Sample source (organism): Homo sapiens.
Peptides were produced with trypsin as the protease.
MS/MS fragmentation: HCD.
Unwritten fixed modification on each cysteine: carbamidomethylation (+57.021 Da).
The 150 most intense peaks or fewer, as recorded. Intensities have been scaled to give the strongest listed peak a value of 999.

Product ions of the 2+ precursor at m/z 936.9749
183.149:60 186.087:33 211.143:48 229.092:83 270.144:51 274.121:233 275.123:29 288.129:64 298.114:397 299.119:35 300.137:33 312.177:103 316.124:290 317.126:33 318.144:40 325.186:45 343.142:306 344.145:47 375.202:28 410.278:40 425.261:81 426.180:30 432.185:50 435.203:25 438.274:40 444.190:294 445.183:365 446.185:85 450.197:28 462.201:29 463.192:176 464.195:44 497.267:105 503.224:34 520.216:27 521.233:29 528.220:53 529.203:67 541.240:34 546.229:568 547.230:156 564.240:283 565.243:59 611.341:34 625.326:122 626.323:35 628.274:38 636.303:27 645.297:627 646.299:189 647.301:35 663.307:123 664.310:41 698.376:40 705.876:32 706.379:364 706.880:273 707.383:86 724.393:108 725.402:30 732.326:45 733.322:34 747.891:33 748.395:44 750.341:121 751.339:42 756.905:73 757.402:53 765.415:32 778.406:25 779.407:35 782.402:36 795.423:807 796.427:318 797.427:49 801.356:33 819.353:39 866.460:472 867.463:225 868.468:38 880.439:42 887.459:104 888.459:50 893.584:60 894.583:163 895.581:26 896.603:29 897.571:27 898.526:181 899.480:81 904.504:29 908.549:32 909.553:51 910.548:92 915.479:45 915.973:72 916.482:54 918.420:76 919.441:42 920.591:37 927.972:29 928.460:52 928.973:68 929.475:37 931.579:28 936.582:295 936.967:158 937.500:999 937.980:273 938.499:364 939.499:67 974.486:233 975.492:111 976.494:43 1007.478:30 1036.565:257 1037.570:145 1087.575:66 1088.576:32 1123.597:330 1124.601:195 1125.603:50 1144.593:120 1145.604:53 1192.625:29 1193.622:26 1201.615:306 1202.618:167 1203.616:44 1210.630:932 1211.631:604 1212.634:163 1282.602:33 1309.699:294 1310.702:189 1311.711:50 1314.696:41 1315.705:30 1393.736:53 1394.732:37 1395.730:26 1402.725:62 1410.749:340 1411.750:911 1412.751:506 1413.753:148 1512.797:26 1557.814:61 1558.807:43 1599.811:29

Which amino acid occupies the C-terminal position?
The residue is arginine (R).

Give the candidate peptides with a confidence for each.
1. [+43.0058]-ANSFTVSSVAAPSWLHR 90%

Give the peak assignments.
229.092 = b2 | 288.129 = a3 | 298.114 = b3-H2O | 299.119 = b3-H2O M+1 | 312.177 = y2 | 316.124 = b3 | 317.126 = b3 M+1 | 425.261 = y3 | 445.183 = b4-H2O | 446.185 = b4-H2O M+1 | 450.197 = int. NSFT | 463.192 = b4 | 464.195 = b4 M+1 | 546.229 = b5-H2O | 547.230 = b5-H2O M+1 | 564.240 = b5 | 565.243 = b5 M+1 | 611.341 = y4 | 645.297 = b6-H2O | 646.299 = b6-H2O M+1 | 647.301 = b6-H2O M+2 | 663.307 = b6 | 664.310 = b6 M+1 | 698.376 = y5 | 705.876 = y13^2+ | 732.326 = b7-H2O | 750.341 = b7 | 751.339 = b7 M+1 | 779.407 = y14^2+ | 795.423 = y6 | 796.427 = y6 M+1 | 797.427 = y6 M+2 | 866.460 = y7 | 867.463 = y7 M+1 | 868.468 = y7 M+2 | 918.420 = b9-H2O | 928.460 = prec-NH3^2+ | 936.967 = prec^2+ | 1007.478 = b10 | 1036.565 = y9 | 1037.570 = y9 M+1 | 1123.597 = y10 | 1124.601 = y10 M+1 | 1125.603 = y10 M+2 | 1192.625 = y11-H2O | 1193.622 = y11-H2O M+1 | 1210.630 = y11 | 1211.631 = y11 M+1 | 1212.634 = y11 M+2 | 1309.699 = y12 | 1310.702 = y12 M+1 | 1311.711 = y12 M+2 | 1410.749 = y13 | 1557.814 = y14 | 1558.807 = y14 M+1

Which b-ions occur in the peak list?
b2, b3, b4, b5, b6, b7 and b10.

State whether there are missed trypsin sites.
Missed cleavages: none.

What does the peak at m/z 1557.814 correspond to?
The peak at m/z 1557.814 is y14: the last 14 residues (FTVSSVAAPSWLHR), charge 1+.

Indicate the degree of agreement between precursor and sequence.
Expected m/z 936.9712; deviation +4.0 ppm.